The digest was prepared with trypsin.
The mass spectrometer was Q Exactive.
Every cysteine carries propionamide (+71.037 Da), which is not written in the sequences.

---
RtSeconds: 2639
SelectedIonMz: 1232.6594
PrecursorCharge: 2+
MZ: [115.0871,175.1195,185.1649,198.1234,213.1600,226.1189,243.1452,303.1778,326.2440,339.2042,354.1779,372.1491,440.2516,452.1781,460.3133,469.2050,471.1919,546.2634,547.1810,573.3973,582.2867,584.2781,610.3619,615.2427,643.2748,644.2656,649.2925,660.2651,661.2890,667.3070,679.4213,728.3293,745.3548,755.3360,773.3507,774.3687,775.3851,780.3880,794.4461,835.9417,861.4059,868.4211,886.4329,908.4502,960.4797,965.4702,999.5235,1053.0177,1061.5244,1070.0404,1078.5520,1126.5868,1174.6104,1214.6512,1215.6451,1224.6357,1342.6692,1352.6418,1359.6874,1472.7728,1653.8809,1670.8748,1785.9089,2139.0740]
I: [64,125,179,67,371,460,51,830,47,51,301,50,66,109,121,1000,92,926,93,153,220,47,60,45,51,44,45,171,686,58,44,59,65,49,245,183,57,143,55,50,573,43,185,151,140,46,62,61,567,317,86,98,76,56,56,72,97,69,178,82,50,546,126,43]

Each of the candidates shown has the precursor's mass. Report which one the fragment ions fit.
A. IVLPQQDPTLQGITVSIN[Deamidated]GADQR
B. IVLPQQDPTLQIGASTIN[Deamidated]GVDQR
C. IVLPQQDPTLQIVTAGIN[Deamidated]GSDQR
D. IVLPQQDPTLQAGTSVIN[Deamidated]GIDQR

Which one? A, IVLPQQDPTLQGITVSIN[Deamidated]GADQR.

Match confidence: 0.99
Fragment assignments: y1+ = 175.1195, a2+ = 185.1649, int(PQ-CO) = 198.1234, b2+ = 213.1600, int(PQ) = 226.1189, y2+ = 303.1778, b3+ = 326.2440, int(LPQ) = 339.2042, int(PQQ) = 354.1779, int(QQD) = 372.1491, int(PTLQ) = 440.2516, int(PQQD) = 469.2050, y5+ = 546.2634, int(PTLQGI) = 610.3619, y6-H2O+ = 643.2748, y6-NH3+ = 644.2656, y6+ = 661.2890, int(PQQDPT) = 667.3070, b6+ = 679.4213, y7+ = 774.3687, b7+ = 794.4461, y16++ = 835.9417, y8+ = 861.4059, y9+ = 960.4797, y10+ = 1061.5244, y20++ = 1070.0404, y21++ = 1126.5868, y11+ = 1174.6104, y13-NH3+ = 1342.6692, y13+ = 1359.6874, y14+ = 1472.7728, y16+ = 1670.8748, y17+ = 1785.9089, y20+ = 2139.0740